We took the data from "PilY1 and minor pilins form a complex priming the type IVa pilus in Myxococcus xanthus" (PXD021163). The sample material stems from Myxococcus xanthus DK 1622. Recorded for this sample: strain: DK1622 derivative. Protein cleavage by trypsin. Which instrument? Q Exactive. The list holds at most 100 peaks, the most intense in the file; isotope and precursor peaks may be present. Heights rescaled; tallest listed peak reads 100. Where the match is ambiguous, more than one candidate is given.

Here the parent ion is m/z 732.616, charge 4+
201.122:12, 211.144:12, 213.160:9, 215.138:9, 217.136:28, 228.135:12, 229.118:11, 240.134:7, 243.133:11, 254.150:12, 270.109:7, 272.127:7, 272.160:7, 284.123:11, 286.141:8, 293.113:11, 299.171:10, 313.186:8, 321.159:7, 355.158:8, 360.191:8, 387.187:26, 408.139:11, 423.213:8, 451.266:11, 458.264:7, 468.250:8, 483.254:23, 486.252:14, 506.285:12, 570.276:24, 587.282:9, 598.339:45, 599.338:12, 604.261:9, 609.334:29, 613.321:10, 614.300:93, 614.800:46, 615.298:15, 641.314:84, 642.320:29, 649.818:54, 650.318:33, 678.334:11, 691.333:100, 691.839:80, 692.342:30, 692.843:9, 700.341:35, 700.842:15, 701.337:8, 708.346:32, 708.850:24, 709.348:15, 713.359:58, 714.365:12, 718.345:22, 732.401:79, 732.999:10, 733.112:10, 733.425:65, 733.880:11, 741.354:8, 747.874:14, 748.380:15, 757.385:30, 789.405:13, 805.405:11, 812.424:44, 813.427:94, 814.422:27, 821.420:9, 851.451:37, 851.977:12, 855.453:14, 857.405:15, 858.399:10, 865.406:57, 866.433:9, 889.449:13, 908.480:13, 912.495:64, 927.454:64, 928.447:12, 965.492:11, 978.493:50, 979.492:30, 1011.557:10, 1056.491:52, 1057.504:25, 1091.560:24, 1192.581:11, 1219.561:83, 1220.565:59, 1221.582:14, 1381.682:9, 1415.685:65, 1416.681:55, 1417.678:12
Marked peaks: 211.144 is internal PL | 215.138 is internal TI | 228.135 is internal LGG | 293.113 is internal YE | 321.159 is b5^2 | 360.191 is internal PVY | 408.139 is internal YED | 423.213 is b3 | 451.266 is y3 | 483.254 is b9^2 | 570.276 is b4 | 587.282 is internal PLGGFD | 598.339 is y4 | 599.338 is y4 isotope | 604.261 is internal PVYED | 613.321 is a5 | 614.300 is b11^2 | 614.800 is b11^2 isotope | 615.298 is b11^2 2nd isotope | 641.314 is b5 | 642.320 is b5 isotope | 649.818 is b12^2 | 650.318 is b12^2 isotope | 691.333 is b13-H2O^2 | 691.839 is b13-H2O^2 isotope | 692.342 is b13-H2O^2 2nd isotope | 692.843 is b13-H2O^2 3rd isotope | 700.341 is b13^2 | 700.842 is b13^2 isotope | 708.346 is y11^2 | 708.850 is y11^2 isotope | 709.348 is y11^2 2nd isotope | 713.359 is y5 | 714.365 is y5 isotope | 747.874 is b14-H2O^2 | 748.380 is b14-NH3^2 | 805.405 is b15^2 | 812.424 is y6 | 851.451 is b7 | 908.480 is b8 | 927.454 is y7 | 965.492 is b9 | 1056.491 is y8 | 1219.561 is y9 | 1220.565 is y9 isotope | 1381.682 is b13-H2O | 1415.685 is y11 | 1416.681 is y11 isotope | 1417.678 is y11 2nd isotope
Sequence: REHFAPLGGFDATIPVYEDVDFYLR
ID confidence: very high
Alternative assignments: none
Share of listed intensity explained: 60% | Bonds covered: 18 of 24 | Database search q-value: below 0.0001 | From protein: Glycosyl transferase, group 2 family protein (MXAN_2359, Q1D9U4) | Species: Myxococcus xanthus | Stretches of unproven order: R1-H3, P6-L7, F10-D11, Y23-R25
Probably mixed in: LGTAEVESALVAHEAVAEAAVVGFPHDLK (4+, m/z 733.39): 272.160 is b3 | 609.334 is y5 | 813.427 is y7 | 912.495 is y8 | 1011.557 is y9